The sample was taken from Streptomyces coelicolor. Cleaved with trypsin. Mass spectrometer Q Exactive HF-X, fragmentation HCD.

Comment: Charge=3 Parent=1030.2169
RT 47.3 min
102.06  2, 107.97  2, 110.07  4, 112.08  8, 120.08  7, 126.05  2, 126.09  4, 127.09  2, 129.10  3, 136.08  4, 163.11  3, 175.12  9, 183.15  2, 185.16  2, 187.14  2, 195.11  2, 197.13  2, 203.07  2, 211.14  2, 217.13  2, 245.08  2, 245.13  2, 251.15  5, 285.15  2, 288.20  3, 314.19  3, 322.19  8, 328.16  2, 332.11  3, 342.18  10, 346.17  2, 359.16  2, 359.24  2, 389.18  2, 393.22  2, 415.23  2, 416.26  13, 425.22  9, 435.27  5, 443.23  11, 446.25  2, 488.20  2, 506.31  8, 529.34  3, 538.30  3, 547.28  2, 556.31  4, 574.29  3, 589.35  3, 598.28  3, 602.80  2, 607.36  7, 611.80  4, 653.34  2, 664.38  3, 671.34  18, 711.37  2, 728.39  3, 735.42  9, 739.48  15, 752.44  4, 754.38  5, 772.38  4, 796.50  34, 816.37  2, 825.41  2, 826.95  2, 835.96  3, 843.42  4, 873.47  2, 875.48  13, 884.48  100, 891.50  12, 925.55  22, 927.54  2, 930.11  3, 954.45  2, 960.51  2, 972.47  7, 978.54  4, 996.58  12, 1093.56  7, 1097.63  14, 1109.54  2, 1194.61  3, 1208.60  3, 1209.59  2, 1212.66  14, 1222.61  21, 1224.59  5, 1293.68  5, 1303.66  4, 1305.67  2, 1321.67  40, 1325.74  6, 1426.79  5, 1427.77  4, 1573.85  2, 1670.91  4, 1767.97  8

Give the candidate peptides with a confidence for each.
IHALATGAK(+27.99)SDEVPPFTLDTAEGPLLGALR
Probability: 0.90

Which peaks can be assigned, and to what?
175.12 (y1); 288.20 (y2); 359.24 (y3); 416.26 (y4); 529.34 (y5); 739.48 (y7); 796.50 (y8); 925.55 (y9); 996.58 (y10); 1097.63 (y11); 1212.66 (y12); 1325.74 (y13); 1426.79 (y14); 1573.85 (y15); 1670.91 (y16); 835.96 (y16++); 1767.97 (y17); 884.48 (y17++); 251.15 (b2); 322.19 (b3); 435.27 (b4); 506.31 (b5); 607.36 (b6); 664.38 (b7); 735.42 (b8); 891.50 (b9); 446.25 (b9++); 978.54 (b10); 1093.56 (b11); 547.28 (b11++); 1222.61 (b12); 611.80 (b12++); 1321.67 (b13); 826.95 (y16-H2O++); 875.48 (y17-H2O++); 589.35 (b6-H2O); 602.80 (b12-H2O++); 1303.66 (b13-H2O); 1194.61 (a12); 1293.68 (a13); 183.15 (PL-CO internal); 195.11 (PP internal); 197.13 (VP internal); 203.07 (SD internal); 211.14 (PL internal); 217.13 (PF-CO internal); 245.08 (DE internal); 245.13 (PF internal); 285.15 (GAK(+27.99) internal); 328.16 (PFT-H2O internal); 332.11 (SDE internal); 342.18 (PPF internal); 346.17 (PFT internal); 359.16 (K(+27.99)SD internal); 393.22 (HALA internal); 443.23 (PPFT internal); 488.20 (K(+27.99)SDE internal); 556.31 (PPFTL internal); 574.29 (PFTLD internal); 671.34 (PPFTLD internal); 102.06 (imm E); 110.07 (imm H); 120.08 (imm F)

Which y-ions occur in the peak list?
y1, y2, y3, y4, y5, y7, y8, y9, y10, y11, y12, y13, y14, y15, y16 and y17.

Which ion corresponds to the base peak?
m/z 884.48 is labelled y17++, which refers to the last 17 residues (PPFTLDTAEGPLLGALR), charge 2+.

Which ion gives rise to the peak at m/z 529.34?
m/z: 529.34 | Ion: y5 | Description: the last 5 residues (LGALR), charge 1+

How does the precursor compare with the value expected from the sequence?
+1.6 ppm, based on a calculated m/z of 1030.2153.